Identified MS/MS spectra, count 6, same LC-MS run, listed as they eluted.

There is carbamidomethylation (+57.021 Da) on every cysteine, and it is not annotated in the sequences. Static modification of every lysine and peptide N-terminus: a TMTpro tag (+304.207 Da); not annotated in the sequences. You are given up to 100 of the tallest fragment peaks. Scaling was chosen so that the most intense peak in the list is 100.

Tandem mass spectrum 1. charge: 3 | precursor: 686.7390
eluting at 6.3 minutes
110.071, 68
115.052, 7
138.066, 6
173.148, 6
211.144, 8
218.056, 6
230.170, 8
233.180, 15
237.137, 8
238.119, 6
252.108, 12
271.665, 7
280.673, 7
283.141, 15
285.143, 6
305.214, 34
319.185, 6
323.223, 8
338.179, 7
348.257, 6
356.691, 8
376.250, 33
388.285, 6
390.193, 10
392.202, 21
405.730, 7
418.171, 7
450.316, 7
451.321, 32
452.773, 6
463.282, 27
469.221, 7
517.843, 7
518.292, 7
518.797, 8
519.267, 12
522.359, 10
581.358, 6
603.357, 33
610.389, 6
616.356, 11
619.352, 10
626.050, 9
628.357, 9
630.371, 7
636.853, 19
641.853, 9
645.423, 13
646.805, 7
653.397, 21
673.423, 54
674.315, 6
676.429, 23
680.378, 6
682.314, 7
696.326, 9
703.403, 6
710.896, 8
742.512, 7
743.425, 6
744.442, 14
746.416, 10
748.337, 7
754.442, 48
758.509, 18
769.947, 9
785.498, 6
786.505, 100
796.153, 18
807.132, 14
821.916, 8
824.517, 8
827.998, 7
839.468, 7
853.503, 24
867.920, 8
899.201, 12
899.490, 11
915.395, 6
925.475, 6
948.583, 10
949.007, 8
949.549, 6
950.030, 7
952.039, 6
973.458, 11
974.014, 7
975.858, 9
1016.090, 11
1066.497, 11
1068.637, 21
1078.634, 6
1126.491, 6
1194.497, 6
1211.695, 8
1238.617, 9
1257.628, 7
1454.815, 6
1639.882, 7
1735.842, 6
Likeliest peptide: ASPLLPANHVTMAK (0.99)
Formula: C80[13C]14H158N20[15N]4O24S | Monoisotopic mass: 2057.1953 Da | Share of listed intensity explained: 48%
Interpreted peaks: 451.321: y1, 522.359: y2, 653.397: y3, 754.442: y4, 853.503: y5, 636.853: y9^2+, 376.250: b1, 463.282: b2, 673.423: b4, 786.505: b5, 1068.637: b8, 603.357: b9^2+, 703.403: b11^2+, 348.257: a1, 645.423: a4, 758.509: a5, 283.141: int(PAN), 338.179: int(HVT), 469.221: int(HVTM), 519.267: int(PANHV), 110.071: immonium H, 305.214: cleaved tag

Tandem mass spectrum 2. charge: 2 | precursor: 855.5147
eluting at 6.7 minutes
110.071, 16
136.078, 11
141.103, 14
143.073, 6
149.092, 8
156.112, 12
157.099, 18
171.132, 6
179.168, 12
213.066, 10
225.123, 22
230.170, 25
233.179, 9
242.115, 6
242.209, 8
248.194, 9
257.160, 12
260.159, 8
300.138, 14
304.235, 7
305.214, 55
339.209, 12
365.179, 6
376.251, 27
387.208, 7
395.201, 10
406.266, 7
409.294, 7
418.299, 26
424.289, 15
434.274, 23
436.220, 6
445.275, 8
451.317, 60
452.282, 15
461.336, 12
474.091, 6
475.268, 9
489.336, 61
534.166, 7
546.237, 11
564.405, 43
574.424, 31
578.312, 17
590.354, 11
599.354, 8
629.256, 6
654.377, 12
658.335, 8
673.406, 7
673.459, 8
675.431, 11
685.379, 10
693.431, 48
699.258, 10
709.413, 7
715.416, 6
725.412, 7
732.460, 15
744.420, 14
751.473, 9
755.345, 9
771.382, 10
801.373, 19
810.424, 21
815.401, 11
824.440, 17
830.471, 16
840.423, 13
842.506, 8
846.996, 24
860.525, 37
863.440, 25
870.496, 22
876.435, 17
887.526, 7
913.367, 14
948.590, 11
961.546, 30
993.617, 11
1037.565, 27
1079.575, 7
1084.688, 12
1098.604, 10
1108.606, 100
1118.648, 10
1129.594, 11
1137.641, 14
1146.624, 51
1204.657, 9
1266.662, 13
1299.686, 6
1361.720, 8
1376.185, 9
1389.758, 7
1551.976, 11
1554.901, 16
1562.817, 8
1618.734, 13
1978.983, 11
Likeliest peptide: ALLACQGQLK (0.99)
Formula: C63[13C]14H134N16[15N]4O20S | Monoisotopic mass: 1709.0155 Da | Share of listed intensity explained: 39%
Interpreted peaks: 451.317: y1, 564.405: y2, 1037.565: y6, 1108.606: y7, 376.251: b1, 489.336: b2, 673.459: b4, 961.546: b6, 1146.624: b8, 675.431: y3-17, 732.460: y4-17, 860.525: y5-17, 1204.657: y8-17, 1129.594: b8-17, 461.336: a2, 574.424: a3, 846.996: precursor-17^2+, 305.214: cleaved tag

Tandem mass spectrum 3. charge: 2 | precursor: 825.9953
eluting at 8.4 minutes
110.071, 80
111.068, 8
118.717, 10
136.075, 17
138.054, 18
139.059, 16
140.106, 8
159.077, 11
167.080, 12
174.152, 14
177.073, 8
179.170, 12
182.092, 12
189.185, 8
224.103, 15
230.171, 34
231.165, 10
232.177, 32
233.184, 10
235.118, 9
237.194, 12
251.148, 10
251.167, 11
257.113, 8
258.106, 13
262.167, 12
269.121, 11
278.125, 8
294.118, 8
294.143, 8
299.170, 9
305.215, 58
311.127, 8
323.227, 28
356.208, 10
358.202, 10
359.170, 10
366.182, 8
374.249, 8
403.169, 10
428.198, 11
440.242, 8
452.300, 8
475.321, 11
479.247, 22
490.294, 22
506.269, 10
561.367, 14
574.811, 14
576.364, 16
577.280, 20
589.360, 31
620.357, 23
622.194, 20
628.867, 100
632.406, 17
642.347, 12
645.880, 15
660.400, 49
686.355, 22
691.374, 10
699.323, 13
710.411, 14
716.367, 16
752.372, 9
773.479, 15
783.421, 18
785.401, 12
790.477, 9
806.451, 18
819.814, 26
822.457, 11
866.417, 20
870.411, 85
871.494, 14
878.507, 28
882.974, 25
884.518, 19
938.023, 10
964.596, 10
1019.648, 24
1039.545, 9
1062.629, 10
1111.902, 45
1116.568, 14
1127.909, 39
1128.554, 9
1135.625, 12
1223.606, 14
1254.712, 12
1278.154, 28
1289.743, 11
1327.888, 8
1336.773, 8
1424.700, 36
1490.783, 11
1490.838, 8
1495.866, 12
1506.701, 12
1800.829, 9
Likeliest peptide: GGAVAIPSWGK (0.90)
Formula: C64[13C]14H125N15[15N]4O19 | Monoisotopic mass: 1649.9750 Da | Share of listed intensity explained: 14%
Interpreted peaks: 878.507: y5, 1062.629: y7, 1289.743: y10, 490.294: b3, 589.360: b4, 660.400: b5, 773.479: b6, 561.367: a4, 632.406: a5, 305.215: cleaved tag

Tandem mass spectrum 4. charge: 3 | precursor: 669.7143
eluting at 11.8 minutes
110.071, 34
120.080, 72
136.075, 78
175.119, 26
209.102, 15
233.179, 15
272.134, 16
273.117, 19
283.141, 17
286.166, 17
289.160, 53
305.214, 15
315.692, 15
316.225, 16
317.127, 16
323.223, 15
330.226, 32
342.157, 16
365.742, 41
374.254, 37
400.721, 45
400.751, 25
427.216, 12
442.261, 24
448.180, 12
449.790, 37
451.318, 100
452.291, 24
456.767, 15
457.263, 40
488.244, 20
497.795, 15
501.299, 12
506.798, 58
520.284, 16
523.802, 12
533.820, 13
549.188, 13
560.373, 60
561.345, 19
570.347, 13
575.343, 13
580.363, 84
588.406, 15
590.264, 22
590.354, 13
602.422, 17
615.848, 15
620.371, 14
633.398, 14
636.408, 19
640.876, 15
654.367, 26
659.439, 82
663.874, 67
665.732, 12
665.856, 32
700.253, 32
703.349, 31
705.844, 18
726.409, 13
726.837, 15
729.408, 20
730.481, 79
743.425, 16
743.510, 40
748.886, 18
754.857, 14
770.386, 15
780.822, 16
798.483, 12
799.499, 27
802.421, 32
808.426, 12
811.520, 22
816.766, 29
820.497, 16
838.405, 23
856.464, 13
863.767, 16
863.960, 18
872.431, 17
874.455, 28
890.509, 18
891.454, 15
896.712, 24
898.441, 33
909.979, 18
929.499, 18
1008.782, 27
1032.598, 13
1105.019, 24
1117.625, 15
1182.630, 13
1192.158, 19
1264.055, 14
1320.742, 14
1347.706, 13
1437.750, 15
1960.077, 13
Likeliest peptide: LAAVACVGAFYEK (0.99)
Formula: C80[13C]14H149N17[15N]4O24S | Monoisotopic mass: 2006.1156 Da | Share of listed intensity explained: 26%
Interpreted peaks: 451.318: y1, 580.363: y2, 743.425: y3, 560.373: b3, 659.439: b4, 730.481: b5, 890.509: b6, 1117.625: b9, 726.409: y3-17, 317.127: int(CVG), 120.080: immonium F, 136.075: immonium Y, 305.214: cleaved tag

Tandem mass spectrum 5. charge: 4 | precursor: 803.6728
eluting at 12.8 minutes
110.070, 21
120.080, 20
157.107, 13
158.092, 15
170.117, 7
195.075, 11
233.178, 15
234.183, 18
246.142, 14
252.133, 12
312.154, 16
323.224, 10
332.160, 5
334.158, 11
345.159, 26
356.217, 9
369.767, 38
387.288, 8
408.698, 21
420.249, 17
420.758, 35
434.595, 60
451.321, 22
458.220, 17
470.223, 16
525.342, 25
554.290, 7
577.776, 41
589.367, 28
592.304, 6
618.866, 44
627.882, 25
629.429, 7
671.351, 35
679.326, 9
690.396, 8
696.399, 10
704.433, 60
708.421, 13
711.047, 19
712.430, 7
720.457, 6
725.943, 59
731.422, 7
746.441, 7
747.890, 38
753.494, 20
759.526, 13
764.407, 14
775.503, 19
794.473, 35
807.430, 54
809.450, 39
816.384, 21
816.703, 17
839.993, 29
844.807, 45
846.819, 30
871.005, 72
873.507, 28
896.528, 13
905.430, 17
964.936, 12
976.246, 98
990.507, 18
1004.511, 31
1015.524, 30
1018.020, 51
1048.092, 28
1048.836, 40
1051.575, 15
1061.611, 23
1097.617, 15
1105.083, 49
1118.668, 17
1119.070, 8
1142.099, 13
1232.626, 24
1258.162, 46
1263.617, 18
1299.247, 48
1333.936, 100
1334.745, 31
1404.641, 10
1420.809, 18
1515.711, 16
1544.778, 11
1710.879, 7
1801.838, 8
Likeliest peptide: LLCMKPVVEETMQDIHFHYGR (0.90)
Formula: C131[13C]14H229N33[15N]4O38S3 | Monoisotopic mass: 3210.6637 Da | Share of listed intensity explained: 18%
Interpreted peaks: 679.326: y5, 816.384: y6, 408.698: y6^2+, 1404.641: y11, 627.882: b5^2+, 725.943: b7^2+, 839.993: b9^2+, 1142.099: b14^2+, 157.107: y1-18, 158.092: y1-17, 577.776: y9-18^2+, 618.866: b5-18^2+, 1258.162: b16-18^2+, 110.070: immonium H, 120.080: immonium F

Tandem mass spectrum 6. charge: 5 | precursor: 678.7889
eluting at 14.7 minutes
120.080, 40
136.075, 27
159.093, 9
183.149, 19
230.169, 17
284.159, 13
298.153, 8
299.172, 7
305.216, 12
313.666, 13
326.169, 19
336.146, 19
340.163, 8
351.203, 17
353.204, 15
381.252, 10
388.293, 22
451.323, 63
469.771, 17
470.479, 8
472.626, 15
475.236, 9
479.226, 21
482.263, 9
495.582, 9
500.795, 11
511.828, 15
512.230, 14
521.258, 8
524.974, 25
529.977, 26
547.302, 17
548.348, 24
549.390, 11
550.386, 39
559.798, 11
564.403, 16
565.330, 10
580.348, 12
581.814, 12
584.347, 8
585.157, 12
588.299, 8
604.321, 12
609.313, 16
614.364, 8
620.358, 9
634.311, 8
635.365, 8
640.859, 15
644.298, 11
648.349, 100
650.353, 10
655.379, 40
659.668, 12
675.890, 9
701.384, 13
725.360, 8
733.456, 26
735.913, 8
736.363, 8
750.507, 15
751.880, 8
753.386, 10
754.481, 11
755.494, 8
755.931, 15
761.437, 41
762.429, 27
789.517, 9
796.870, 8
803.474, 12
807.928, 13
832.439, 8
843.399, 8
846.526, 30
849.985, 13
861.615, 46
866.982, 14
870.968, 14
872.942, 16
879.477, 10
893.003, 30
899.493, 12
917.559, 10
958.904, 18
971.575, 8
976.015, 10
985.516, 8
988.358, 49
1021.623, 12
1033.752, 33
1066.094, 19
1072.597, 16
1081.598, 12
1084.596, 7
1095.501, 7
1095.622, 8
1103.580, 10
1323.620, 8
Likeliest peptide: DVEIPLDSKPVSSWPAYFSIVK (0.90)
Formula: C141[13C]21H252N28[15N]6O43 | Monoisotopic mass: 3388.9104 Da | Share of listed intensity explained: 30%
Interpreted peaks: 451.323: y1, 550.386: y2, 750.507: y4, 893.003: y13^2+, 648.349: b3, 761.437: b4, 971.575: b6, 803.474: b9^2+, 1081.598: b14^2+, 1072.597: b14-18^2+, 620.358: a3, 284.159: int(PVS), 326.169: int(PLD), 479.226: int(PAYF), 635.365: int(DSK), 120.080: immonium F, 136.075: immonium Y, 159.093: immonium W, 305.216: cleaved tag

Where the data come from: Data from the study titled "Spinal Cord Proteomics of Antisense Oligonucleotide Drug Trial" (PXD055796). organism=Homo sapiens. Protein cleavage by trypsin. Fragmentation: HCD; instrument: Orbitrap Astral.